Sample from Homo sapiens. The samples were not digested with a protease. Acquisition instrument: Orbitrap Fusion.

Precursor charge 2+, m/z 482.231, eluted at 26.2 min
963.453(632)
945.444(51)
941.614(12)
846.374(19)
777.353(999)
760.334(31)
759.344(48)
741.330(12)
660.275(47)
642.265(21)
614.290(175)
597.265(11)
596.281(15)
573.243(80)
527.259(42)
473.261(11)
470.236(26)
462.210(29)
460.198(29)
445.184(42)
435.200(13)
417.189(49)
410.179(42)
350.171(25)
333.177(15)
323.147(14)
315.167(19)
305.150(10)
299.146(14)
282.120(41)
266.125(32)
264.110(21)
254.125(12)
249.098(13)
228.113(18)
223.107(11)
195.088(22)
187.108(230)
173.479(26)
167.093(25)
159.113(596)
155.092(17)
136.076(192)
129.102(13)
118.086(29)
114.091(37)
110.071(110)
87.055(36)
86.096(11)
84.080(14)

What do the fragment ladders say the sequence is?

Taking the precursor at m/z 482.231 with its charge of 2+, we get a neutral mass of 962.447 Da.

The y ions, taken from the C-terminus, build up from water plus a proton (19.018):
y1 118.086: +99.068 = V
y3 333.177: +215.091 = perhaps N + T, or Q + S (order unknown)
y4 470.236: +137.059 = H
y5 527.259: +57.023 = G
y6 614.290: +87.031 = S
y7 777.353: +163.063 = Y
From the last y ion up to MH+: 186.10 = perhaps S + V (order unknown)

Take a proton (1.007) as the start and read the b series from the N-terminus:
b2 187.108: +186.101 = perhaps S + V (order unknown)
b3 350.171: +163.063 = Y
b? 759.344: +409.173 = an open gap
b? 846.374: +87.030 = S
The last b ion falls 99.07 short of MH+ minus water, which corresponds to V

b 759.344 plus y 333.177 differs from the neutral mass plus two protons by 128.06 = Q

Partial sequence: (186.101 Da)YSGHQSV.

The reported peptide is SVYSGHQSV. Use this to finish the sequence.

SV accounts for the 186.101 gap (calc. 186.100).
Peptide mass: 962.446 Da (calculated).

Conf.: secure
Fragment ions: 118.086 y1, 333.177 y3, 470.236 y4, 527.259 y5, 614.290 y6, 777.353 y7, 187.108 b2, 350.171 b3, 759.344 b7, 846.374 b8, 315.167 y3-H2O, 596.281 y6-H2O, 597.265 y6-NH3, 760.334 y7-NH3, 741.330 b7-H2O, 159.113 a2, 963.453 p, 167.093 internal GH-CO, 195.088 internal GH, 264.110 internal SGH-H2O, 266.125 internal HQ, 282.120 internal SGH, 323.147 internal GHQ, 410.179 internal SGHQ, 445.184 internal YSGH, 110.071 immonium H, 136.076 immonium Y